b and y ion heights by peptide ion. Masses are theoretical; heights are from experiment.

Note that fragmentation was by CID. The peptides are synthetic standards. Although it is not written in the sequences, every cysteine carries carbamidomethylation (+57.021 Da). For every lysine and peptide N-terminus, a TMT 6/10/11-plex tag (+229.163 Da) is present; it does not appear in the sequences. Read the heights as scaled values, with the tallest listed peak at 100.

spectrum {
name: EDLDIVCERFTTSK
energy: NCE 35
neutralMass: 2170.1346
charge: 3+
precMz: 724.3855
(359.213,7) [b1+]
(376.276,10) [y1+]
(463.308,11) [y2+]
(474.240,35) [b2+]
(484.790,21) [y6++]
(549.311,4) [y7++]
(564.355,14) [y3+]
(587.324,5) [b3+]
(629.327,7) [y8++]
(665.403,18) [y4+]
(678.861,8) [y9++]
(680.342,19) [b9++]
(702.351,88) [b4+]
(735.403,100) [y10++]
(753.877,2) [b10++]
(792.916,7) [y11++]
(804.400,3) [b11++]
(812.472,21) [y5+]
(815.435,19) [b5+]
(849.458,58) [y12++]
(854.924,3) [b12++]
(898.440,9) [b13++]
(906.972,29) [y13++]
(914.503,18) [b6+]
(968.573,2) [y6+]
(1074.534,4) [b7+]
(1203.576,7) [b8+]
(1257.646,1) [y8+]
}

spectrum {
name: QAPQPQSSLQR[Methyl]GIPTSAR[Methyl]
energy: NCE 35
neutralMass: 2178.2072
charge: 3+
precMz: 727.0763
(347.204,1) [y3+]
(358.229,27) [b1+]
(429.266,26) [b2+]
(448.251,1) [y4+]
(507.296,1) [y9++]
(526.319,1) [b3+]
(545.304,18) [y5+]
(563.838,1) [y10++]
(607.354,2) [y11++]
(650.870,3) [y12++]
(654.377,40) [b4+]
(658.388,4) [y6+]
(715.410,24) [y7+]
(732.910,1) [b11++]
(761.420,6) [b12++]
(763.426,17) [y14++]
(817.962,35) [b13++]
(827.455,3) [y15++]
(866.489,1) [b14++]
(875.982,100) [y16++]
(879.489,6) [b6+]
(911.500,62) [y17++]
(917.013,4) [b15++]
(960.529,11) [b16++]
(966.521,13) [b7+]
(996.047,27) [b17++]
(1013.585,34) [y9+]
(1053.553,3) [b8+]
(1166.637,3) [b9+]
(1294.695,3) [b10+]
}

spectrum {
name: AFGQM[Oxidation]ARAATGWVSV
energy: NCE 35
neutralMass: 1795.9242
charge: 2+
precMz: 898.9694
(301.207,5) [b1+]
(448.276,5) [b2+]
(504.268,3) [b7++]
(505.297,5) [b3+]
(539.787,1) [b8++]
(575.305,3) [b9++]
(625.829,5) [b10++]
(633.356,9) [b4+]
(648.335,3) [y6+]
(654.340,9) [b11++]
(675.335,1) [y13++]
(719.372,2) [y7+]
(747.380,66) [b12++]
(780.391,2) [b5+]
(790.409,1) [y8+]
(796.914,100) [b13++]
(840.430,55) [b14++]
(851.428,8) [b6+]
(946.510,3) [y9+]
(1007.529,5) [b7+]
(1017.548,6) [y10+]
(1078.567,3) [b8+]
(1149.604,5) [b9+]
(1164.583,3) [y11+]
(1250.651,3) [b10+]
(1292.642,1) [y12+]
(1307.673,3) [b11+]
(1349.663,4) [y13+]
(1493.752,3) [b12+]
(1496.731,6) [y14+]
}

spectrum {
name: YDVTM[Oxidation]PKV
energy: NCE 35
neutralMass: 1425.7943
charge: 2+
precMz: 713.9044
(393.234,18) [b1+]
(410.744,1) [y5++]
(475.344,3) [y2+]
(508.260,100) [b2+]
(572.397,68) [y3+]
(607.329,31) [b3+]
(655.365,63) [b7++]
(708.377,1) [b4+]
(719.432,3) [y4+]
(820.480,19) [y5+]
(855.412,77) [b5+]
(919.548,38) [y6+]
(952.465,2) [b6+]
(1034.575,13) [y7+]
}

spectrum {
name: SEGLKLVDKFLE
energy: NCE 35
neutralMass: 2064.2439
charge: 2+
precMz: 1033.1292
(317.202,1) [b1+]
(446.245,5) [b2+]
(490.287,1) [y6++]
(503.266,3) [b3+]
(543.850,1) [b6++]
(593.384,2) [b7++]
(616.350,3) [b4+]
(650.897,16) [b8++]
(725.458,3) [y8++]
(765.471,82) [y4+]
(782.000,2) [y9++]
(810.510,24) [y10++]
(829.526,26) [b9++]
(875.032,7) [y11++]
(880.498,17) [y5+]
(903.061,43) [b10++]
(959.603,61) [b11++]
(973.608,17) [b5+]
(979.566,10) [y6+]
(1086.692,13) [b6+]
(1092.650,12) [y7+]
(1185.761,14) [b7+]
(1300.788,100) [b8+]
(1449.908,5) [y8+]
(1562.992,1) [y9+]
(1620.014,6) [y10+]
(1749.056,2) [y11+]
}

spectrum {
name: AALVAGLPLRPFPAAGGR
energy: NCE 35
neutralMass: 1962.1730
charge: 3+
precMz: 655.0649
(301.207,8) [b1+]
(338.182,2) [y7++]
(360.199,2) [y4+]
(372.244,11) [b2+]
(386.709,2) [y8++]
(431.236,1) [y5+]
(464.759,69) [y9++]
(485.328,24) [b3+]
(521.301,6) [y10++]
(528.289,10) [y6+]
(569.828,80) [y11++]
(584.397,45) [b4+]
(596.392,10) [b10++]
(626.370,26) [y12++]
(644.919,9) [b11++]
(655.434,3) [b5+]
(675.357,3) [y7+]
(690.399,17) [y14++]
(712.456,92) [b6+]
(718.453,3) [b12++]
(739.933,26) [y15++]
(766.979,3) [b13++]
(772.410,13) [y8+]
(796.475,24) [y16++]
(802.498,4) [b14++]
(825.540,100) [b7+]
(831.994,22) [y17++]
(838.016,3) [b15++]
(866.527,16) [b16++]
(895.038,23) [b17++]
(922.592,4) [b8+]
(928.511,46) [y9+]
(1035.676,30) [b9+]
(1041.595,4) [y10+]
(1138.648,12) [y11+]
}

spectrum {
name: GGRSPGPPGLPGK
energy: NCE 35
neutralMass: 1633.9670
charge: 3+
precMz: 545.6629
(250.661,12) [b3++]
(265.679,19) [y3++]
(287.192,2) [b1+]
(294.177,9) [b4++]
(344.213,2) [b2+]
(371.214,13) [b6++]
(376.276,14) [y1+]
(399.258,2) [y6++]
(419.740,10) [b7++]
(433.297,17) [y2+]
(447.784,22) [y7++]
(468.267,6) [b8++]
(476.295,2) [y8++]
(496.777,27) [b9++]
(500.314,5) [b3+]
(524.821,7) [y9++]
(530.350,100) [y3+]
(553.319,24) [b10++]
(568.337,2) [y10++]
(587.346,4) [b4+]
(601.846,5) [b11++]
(630.357,4) [b12++]
(643.434,7) [y4+]
(674.899,5) [y12++]
(700.456,6) [y5+]
(741.421,61) [b6+]
(797.508,15) [y6+]
(894.561,7) [y7+]
(951.582,2) [y8+]
(992.547,2) [b9+]
(1048.635,7) [y9+]
(1105.632,10) [b10+]
}